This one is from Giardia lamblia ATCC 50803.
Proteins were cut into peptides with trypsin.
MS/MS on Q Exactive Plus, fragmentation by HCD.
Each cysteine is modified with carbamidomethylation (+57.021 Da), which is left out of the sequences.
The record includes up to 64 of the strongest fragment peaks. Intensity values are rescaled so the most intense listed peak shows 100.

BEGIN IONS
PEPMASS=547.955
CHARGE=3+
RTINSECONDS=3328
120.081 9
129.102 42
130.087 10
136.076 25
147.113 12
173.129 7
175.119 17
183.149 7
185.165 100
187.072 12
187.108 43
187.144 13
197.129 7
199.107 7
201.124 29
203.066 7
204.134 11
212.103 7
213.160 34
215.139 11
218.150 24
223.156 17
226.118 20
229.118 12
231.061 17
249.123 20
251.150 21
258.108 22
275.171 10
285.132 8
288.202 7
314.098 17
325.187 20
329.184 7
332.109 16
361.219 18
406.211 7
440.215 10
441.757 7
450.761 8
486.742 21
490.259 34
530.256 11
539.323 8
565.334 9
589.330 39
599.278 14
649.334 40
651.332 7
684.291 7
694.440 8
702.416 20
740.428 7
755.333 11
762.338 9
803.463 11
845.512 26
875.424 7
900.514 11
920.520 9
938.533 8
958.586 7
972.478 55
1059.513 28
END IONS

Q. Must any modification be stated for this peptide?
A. Modifications to report: none.

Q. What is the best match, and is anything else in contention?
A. IVEGALSPLYHEDAK (confidence 0.99)

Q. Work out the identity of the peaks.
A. 129.102 = y1-H2O; 130.087 = y1-NH3; 136.076 = imm Y; 147.113 = y1; 185.165 = a2; 201.124 = y2-NH3; 213.160 = b2; 218.150 = y2; 258.108 = int EGA; 329.184 = int GALS; 486.742 = y8^2; 530.256 = y9^2; 565.334 = b6-H2O; 599.278 = y5; 755.333 = int PLYHED; 762.338 = y6; 875.424 = y7; 972.478 = y8; 1059.513 = y9

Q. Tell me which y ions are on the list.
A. y1, y2, y5, y6, y7, y8 and y9.

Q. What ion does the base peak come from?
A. m/z 185.165 = a2; the first 2 residues (IV), charge 1+, minus CO.

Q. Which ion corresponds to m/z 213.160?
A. The annotation at m/z 213.160 is b2, which stands for the first 2 residues (IV), charge 1+.